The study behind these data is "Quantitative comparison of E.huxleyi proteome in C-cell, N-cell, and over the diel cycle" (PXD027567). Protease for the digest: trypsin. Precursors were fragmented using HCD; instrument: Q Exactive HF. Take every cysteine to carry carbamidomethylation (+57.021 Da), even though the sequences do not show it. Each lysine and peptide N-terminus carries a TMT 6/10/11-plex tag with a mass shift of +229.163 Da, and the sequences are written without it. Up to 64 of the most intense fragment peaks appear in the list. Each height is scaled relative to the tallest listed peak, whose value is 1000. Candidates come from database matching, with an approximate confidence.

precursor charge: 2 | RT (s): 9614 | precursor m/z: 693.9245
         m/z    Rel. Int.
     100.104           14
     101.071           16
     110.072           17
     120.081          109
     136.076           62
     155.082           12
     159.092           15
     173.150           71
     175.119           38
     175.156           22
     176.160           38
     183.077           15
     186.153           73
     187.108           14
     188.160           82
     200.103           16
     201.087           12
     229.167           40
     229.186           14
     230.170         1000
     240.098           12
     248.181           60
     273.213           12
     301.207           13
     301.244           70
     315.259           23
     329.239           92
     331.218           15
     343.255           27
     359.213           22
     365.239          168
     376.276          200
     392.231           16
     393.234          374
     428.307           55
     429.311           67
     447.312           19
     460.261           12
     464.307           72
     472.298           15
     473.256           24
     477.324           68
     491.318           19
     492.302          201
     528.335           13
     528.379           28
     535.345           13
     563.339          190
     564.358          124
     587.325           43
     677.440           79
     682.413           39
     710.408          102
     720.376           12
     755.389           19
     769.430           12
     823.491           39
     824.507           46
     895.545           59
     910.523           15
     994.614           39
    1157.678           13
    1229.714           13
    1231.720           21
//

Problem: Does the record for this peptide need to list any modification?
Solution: No modification to report.

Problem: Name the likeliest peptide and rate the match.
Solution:
#1 YVAFLSTK: 99%

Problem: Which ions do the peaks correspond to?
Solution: y1 at 376.28, y2 at 477.32, y3 at 564.36, y4 at 677.44, y5 at 824.51, y6 at 895.55, y7 at 994.61, b1 at 393.23, b2 at 492.30, b3 at 563.34, b4 at 710.41, b5 at 823.49, b6 at 910.52, a1 at 365.24, a2 at 464.31, a3 at 535.35, a4 at 682.41, imm F at 120.08, imm Y at 136.08, whole tag at 230.17

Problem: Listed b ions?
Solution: b1, b2, b3, b4, b5 and b6.